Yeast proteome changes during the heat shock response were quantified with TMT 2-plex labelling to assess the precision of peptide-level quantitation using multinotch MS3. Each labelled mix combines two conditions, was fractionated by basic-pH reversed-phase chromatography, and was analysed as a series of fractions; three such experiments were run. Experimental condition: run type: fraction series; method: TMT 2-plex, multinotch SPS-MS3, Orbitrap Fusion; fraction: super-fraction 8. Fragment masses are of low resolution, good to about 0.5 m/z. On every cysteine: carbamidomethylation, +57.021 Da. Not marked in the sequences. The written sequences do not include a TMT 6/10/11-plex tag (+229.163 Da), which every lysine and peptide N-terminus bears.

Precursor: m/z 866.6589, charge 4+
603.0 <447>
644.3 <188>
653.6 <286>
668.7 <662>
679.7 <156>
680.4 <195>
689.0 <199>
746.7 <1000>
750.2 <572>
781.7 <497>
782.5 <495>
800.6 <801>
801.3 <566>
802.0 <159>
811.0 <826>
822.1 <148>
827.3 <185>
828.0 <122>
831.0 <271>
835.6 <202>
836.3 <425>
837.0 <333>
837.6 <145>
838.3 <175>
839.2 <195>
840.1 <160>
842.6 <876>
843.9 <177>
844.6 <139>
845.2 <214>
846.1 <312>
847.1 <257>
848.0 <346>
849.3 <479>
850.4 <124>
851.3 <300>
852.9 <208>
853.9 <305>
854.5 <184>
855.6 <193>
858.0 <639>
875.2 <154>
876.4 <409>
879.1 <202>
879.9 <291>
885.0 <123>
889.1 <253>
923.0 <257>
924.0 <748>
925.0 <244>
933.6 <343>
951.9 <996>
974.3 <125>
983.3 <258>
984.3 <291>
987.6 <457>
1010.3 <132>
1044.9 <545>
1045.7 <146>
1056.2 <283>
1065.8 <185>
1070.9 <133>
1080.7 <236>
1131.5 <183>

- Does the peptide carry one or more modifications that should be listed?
  Yes - oxidation on M20.

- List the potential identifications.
    SDEEHTFETADAGSSATYPM[Oxidation]QCSALRK	99%

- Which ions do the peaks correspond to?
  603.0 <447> b8++
644.3 <188> n/a
653.6 <286> n/a
668.7 <662> n/a
679.7 <156> n/a
680.4 <195> n/a
689.0 <199> b10++
746.7 <1000> n/a
750.2 <572> n/a
781.7 <497> n/a
782.5 <495> n/a
800.6 <801> n/a
801.3 <566> n/a
802.0 <159> n/a
811.0 <826> n/a
822.1 <148> n/a
827.3 <185> b5
828.0 <122> n/a
831.0 <271> n/a
835.6 <202> n/a
836.3 <425> n/a
837.0 <333> n/a
837.6 <145> n/a
838.3 <175> n/a
839.2 <195> n/a
840.1 <160> n/a
842.6 <876> n/a
843.9 <177> n/a
844.6 <139> n/a
845.2 <214> n/a
846.1 <312> n/a
847.1 <257> n/a
848.0 <346> n/a
849.3 <479> n/a
850.4 <124> n/a
851.3 <300> n/a
852.9 <208> n/a
853.9 <305> b14++
854.5 <184> n/a
855.6 <193> n/a
858.0 <639> n/a
875.2 <154> n/a
876.4 <409> n/a
879.1 <202> n/a
879.9 <291> y13++ or y22+++
885.0 <123> n/a
889.1 <253> n/a
923.0 <257> y14++
924.0 <748> n/a
925.0 <244> n/a
933.6 <343> n/a
951.9 <996> y15++
974.3 <125> n/a
983.3 <258> n/a
984.3 <291> n/a
987.6 <457> n/a
1010.3 <132> n/a
1044.9 <545> y17++
1045.7 <146> n/a
1056.2 <283> n/a
1065.8 <185> n/a
1070.9 <133> n/a
1080.7 <236> n/a
1131.5 <183> n/a

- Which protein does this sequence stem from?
  Eukaryotic translation initiation factor 5A-1 (HYP2, P23301), residues 2 to 28.

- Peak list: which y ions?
  y14, y15 and y17.

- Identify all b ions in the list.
  b5, b8, b10 and b14.